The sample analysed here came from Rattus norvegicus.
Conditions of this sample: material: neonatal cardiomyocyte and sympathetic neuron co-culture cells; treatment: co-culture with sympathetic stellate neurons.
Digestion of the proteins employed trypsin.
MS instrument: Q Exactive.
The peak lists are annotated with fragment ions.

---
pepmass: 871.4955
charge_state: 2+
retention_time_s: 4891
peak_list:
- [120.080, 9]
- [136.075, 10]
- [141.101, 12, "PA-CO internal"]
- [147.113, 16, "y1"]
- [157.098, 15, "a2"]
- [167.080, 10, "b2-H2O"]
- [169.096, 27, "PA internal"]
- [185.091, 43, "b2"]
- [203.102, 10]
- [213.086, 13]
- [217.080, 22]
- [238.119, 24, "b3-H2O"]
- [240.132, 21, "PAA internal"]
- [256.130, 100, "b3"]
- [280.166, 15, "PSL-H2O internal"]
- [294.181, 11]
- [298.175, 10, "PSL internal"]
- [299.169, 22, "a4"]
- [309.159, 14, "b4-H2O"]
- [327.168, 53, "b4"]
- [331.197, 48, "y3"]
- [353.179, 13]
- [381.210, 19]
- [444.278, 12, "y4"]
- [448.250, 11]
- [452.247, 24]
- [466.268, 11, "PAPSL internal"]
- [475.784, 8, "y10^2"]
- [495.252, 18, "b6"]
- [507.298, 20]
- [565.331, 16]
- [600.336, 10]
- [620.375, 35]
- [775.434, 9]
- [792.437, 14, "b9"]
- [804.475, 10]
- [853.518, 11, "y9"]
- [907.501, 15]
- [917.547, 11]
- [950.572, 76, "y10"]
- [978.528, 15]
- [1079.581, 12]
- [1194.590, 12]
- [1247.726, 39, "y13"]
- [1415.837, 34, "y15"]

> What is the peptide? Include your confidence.
SPAAPAPSLPPAAAVLPSK
Confidence: 99%
Other contenders: n/a